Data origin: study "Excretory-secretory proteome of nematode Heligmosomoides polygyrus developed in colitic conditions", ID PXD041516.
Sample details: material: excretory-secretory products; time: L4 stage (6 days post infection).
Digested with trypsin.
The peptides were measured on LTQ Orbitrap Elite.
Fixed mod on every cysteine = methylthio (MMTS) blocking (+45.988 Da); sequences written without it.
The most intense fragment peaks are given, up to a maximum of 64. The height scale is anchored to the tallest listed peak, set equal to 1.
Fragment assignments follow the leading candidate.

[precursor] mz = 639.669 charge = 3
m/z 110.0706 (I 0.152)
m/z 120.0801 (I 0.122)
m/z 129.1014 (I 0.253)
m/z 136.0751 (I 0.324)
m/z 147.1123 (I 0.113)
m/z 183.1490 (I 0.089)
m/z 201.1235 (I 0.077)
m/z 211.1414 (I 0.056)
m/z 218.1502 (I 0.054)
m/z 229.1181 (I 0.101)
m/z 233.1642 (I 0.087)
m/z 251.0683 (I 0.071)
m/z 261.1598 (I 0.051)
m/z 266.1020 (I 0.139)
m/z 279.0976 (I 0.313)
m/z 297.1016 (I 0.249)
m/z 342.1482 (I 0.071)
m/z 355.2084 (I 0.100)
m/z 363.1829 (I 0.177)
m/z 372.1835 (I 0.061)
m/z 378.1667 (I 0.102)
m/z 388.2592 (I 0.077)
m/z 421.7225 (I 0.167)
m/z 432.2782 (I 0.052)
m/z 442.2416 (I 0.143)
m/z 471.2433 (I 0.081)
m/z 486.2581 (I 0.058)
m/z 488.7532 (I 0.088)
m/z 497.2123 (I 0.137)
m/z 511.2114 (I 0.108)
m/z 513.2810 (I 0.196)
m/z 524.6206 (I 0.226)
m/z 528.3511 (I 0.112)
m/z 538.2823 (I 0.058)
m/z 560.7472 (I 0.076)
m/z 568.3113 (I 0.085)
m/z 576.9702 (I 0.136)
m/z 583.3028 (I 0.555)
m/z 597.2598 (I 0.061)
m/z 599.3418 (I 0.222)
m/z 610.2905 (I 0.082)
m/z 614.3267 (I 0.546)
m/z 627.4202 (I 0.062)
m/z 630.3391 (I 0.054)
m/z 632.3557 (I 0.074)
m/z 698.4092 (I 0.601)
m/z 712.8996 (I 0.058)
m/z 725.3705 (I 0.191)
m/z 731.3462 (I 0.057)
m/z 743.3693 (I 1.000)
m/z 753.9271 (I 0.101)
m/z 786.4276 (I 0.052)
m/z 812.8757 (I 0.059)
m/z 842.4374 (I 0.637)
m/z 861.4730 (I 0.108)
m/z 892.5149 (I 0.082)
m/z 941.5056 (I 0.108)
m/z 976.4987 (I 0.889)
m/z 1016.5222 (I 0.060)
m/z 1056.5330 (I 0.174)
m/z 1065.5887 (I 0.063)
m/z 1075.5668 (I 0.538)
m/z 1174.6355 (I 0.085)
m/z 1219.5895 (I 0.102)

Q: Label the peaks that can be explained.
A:
147.1123	y_1 +K
218.1502	y_2 +A
355.2084	y_3 +H
442.2416	y_4 +S
513.2810	y_5 +A
614.3267	y_6 +T
743.3693	y_7 +E
842.4374	y_8 +V
421.7225	y_8^2
941.5056	y_9 +V
1056.5330	y_10 +D
1219.5895	y_11 +Y
486.2581	b_4
599.3418	b_5 +L
698.4092	b_6 +V
861.4730	b_7 +Y
976.4987	b_8 +D
488.7532	b_8^2
1075.5668	b_9 +V
538.2823	b_9^2
1174.6355	b_10 +V
129.1014	y_1-H2O
201.1235	y_2-NH3
363.1829	y_7-H2O^2
211.1414	b_2-NH3
229.1181	VE internal
279.0976	YD internal
378.1667	VYD internal
471.2433	VEEL internal
110.0706	imm. H
136.0751	imm. Y

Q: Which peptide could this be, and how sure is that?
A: KVEELVYDVVETASHAK
Assignment confidence: 0.99

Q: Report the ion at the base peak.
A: Peak m/z 743.3693 -> y_7: the last 7 residues (ETASHAK), charge 1+.

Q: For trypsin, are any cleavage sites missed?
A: The count is 1, after K1.

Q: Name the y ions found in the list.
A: y1, y2, y3, y4, y5, y6, y7, y8, y9, y10 and y11.